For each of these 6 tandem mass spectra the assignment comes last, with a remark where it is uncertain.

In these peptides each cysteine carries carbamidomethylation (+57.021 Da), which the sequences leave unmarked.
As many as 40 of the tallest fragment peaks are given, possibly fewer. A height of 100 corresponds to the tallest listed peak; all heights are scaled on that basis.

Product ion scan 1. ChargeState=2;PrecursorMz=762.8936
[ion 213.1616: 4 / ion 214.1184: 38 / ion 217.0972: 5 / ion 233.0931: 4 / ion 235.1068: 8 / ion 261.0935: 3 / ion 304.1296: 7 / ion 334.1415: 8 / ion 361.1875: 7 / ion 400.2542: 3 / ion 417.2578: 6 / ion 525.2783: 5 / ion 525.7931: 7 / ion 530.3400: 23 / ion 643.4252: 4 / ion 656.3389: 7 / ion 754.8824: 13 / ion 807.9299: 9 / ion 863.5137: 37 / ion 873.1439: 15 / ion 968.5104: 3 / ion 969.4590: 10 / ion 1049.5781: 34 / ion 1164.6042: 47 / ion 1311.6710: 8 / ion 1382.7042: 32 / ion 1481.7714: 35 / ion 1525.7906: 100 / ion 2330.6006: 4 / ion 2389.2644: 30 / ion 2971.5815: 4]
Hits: none found

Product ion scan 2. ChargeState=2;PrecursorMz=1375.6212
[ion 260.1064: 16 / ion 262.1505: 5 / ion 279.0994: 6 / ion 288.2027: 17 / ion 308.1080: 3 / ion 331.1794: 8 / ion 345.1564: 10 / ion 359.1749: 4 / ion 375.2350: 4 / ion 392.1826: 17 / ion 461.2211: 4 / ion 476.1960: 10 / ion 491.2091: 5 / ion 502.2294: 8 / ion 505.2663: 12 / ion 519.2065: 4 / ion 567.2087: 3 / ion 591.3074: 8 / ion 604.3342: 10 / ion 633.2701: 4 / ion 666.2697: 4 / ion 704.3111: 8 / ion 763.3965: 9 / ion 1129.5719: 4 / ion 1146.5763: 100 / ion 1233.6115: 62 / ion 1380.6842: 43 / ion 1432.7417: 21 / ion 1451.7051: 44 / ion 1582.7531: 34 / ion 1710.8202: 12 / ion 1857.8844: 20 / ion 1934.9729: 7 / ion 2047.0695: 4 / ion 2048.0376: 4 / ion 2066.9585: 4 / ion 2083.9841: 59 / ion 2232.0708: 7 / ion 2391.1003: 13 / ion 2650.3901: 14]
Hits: no reliable match

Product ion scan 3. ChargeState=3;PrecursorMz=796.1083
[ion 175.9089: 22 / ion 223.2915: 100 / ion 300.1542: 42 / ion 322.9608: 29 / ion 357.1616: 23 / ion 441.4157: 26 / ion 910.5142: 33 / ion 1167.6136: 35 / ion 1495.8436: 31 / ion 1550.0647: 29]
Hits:
- VAEPGVVVVIANAGAEGAYFILAR (about even)
Identified fragments:
- b3, 300.1542
- y8, 910.5142
- y11, 1167.6136

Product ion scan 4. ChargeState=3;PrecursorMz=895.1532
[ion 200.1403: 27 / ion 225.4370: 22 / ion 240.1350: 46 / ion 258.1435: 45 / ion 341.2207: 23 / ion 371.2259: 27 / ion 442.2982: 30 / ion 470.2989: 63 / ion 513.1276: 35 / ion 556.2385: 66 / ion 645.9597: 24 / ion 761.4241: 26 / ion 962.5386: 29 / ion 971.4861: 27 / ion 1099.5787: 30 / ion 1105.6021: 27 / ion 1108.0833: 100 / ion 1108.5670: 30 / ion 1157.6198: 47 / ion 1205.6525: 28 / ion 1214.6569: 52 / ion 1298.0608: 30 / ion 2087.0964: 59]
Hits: no peptide assigned

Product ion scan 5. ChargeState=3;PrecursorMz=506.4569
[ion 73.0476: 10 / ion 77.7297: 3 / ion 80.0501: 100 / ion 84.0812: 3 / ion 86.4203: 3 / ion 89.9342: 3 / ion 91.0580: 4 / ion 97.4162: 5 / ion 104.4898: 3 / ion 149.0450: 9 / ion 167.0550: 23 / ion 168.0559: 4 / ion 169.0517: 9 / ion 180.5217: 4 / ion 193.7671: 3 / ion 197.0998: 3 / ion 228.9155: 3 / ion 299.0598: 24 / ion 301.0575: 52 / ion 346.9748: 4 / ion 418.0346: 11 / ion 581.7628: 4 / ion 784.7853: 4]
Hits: none found

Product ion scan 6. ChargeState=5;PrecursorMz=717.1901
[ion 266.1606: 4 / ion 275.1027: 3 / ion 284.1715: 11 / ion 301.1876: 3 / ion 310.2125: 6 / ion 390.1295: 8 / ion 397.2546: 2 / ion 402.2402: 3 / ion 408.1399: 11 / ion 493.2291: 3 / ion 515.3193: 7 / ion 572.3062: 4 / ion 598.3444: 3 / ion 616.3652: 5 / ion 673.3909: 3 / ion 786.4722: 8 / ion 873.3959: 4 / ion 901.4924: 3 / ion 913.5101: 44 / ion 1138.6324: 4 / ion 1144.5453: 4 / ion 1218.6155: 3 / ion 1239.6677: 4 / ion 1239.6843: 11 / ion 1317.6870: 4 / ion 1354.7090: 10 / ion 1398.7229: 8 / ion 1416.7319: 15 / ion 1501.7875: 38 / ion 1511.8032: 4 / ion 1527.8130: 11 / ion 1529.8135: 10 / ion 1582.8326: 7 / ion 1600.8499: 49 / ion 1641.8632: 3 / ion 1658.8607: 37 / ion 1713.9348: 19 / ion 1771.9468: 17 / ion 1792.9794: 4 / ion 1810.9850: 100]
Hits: none found

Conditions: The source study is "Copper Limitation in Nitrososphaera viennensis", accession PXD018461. The sample was prepared from Nitrososphaera viennensis EN76. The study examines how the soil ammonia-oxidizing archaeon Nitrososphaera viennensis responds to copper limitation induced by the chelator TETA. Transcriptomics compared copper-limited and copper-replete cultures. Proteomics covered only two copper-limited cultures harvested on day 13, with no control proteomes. Peptides were produced with trypsin as the protease. Mass spectrometer: Q Exactive Plus. Fragment m/z values are singly charged equivalents where a charge could be assigned, and as recorded otherwise.